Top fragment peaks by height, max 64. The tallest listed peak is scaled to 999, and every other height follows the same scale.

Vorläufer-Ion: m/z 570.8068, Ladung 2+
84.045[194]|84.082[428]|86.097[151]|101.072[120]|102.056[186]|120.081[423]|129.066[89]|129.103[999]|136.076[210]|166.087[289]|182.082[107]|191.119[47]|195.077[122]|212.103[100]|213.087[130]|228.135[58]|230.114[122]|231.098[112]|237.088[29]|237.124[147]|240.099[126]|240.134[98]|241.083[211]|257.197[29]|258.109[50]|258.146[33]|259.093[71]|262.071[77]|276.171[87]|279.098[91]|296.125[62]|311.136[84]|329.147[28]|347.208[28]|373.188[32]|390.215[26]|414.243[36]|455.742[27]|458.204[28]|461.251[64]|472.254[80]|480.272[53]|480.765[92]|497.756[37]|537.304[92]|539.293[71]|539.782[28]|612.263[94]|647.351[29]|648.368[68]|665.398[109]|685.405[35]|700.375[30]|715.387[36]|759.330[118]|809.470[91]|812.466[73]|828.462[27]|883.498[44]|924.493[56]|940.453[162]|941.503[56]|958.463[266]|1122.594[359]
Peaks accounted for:
y1 +Y	182.08
y2 +N	296.13
y4 +KL	537.30
y5 +K	665.40
y6 +F	812.47
y7 +A	883.50
b2 +QE	258.11
b3 +A	329.15
b8++	480.27
y2-NH3	279.10
y5-NH3	648.37
b2-H2O	240.10
b2-NH3	241.08
b3-H2O	311.14
b4-H2O	458.20
b6-NH3	715.39
b7-NH3	828.46
b7-H2O++	414.24
a1	101.07
a2	230.11
internal AFK	347.21
imm. E-H2O	84.05
imm. K-NH3	84.08
imm. L/I	86.10
imm. E	102.06
imm. F	120.08
imm. Y	136.08
Proposed sequence: QEAFKKLNY
Certainty: 0.99
Formula: C53H81N13O15 | Calculated mass: 1139.5975 Da | Mass error: +1.3 ppm | Share of listed intensity explained: 43% | Backbone bonds with an ion: 6 of 8 | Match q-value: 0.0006 | Protein: Doublecortin domain-containing protein 2 (DCDC2, Q9UHG0) | Position in protein: 91-99 | Species: Homo sapiens | Measured neutral mass: 1139.599 Da | Stretches of unproven order: Q1-E2, K6-L7

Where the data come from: The specimen is from Homo sapiens. Experimental condition: material: ovarian tumor tissue; clinical group: high-grade serous ovarian carcinoma; extract: MHC class I immunoprecipitated peptides (W6/32). Keep in mind that nobody digested this sample with a protease before measuring it. MS/MS acquired on Q Exactive HF.